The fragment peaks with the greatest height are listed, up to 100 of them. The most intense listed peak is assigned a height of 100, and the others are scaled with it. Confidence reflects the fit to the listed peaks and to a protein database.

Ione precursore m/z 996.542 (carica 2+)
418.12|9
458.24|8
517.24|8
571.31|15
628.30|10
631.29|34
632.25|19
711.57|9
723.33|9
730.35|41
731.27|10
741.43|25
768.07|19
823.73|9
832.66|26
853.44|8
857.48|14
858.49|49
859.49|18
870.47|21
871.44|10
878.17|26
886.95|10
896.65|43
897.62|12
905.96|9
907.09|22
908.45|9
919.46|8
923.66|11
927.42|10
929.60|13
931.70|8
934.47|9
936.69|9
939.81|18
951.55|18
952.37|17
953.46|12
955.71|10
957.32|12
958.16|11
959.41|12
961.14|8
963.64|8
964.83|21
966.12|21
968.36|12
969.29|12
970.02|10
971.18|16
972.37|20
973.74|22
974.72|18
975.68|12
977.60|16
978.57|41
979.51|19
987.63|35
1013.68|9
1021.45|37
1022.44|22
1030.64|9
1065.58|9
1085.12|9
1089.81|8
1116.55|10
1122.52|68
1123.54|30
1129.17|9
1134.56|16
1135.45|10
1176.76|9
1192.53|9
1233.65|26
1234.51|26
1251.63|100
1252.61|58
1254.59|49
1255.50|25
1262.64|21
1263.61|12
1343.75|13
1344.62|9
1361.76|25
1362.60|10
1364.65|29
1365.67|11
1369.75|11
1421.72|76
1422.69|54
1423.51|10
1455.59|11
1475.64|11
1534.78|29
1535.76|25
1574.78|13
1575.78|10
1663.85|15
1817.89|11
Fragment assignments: y3 (418.12); b4 (458.24); y4 (517.24); b5 (571.31); b6 (628.30); y5 (631.29); y12(2+) (711.57); b7-H2O (723.33); y6 (730.35); y6+i (731.27); b7 (741.43); y13(2+) (768.07); y14(2+) (832.66); b8-NH3 (853.44); y7 (858.49); y7+i (859.49); b8 (870.47); b8+i (871.44); y15(2+) (896.65); prec-H2O(2+) (987.63); y8 (1021.45); y8+i (1022.44); b10-H2O (1116.55); y9 (1122.52); y9+i (1123.54); b10 (1134.56); b10+i (1135.45); y10-H2O (1233.65); y10 (1251.63); y10+i (1252.61); b11 (1262.64); b11+i (1263.61); b12-H2O (1343.75); b12-H2O+i (1344.62); b12 (1361.76); b12+i (1362.60); y11 (1364.65); y11+i (1365.67); y12 (1421.72); y12+i (1422.69); y13 (1534.78); y13+i (1535.76); b14 (1574.78); b14+i (1575.78); y14 (1663.85); b16 (1817.89)
Candidate peptides:
* LSKELGIETYKVNVNER (confidence 0.99)
Formula: C87H146N24O29
Calculated mass: 1991.0688 Da
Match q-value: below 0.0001
Taxon: Mus musculus
Order taken from the database: L1-S2, N15-E16

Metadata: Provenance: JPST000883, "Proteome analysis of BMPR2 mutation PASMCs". The sample was taken from Mus musculus. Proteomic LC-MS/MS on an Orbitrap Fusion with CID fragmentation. Conditions of this sample: material: pulmonary artery smooth muscle cells; genotype: BMPR2 mutant, PERK conditional knockout; treatment: hypoxia. The sample was digested using trypsin. Note that the instrument was Orbitrap Fusion ETD. Fragment tolerance: 0.5 m/z.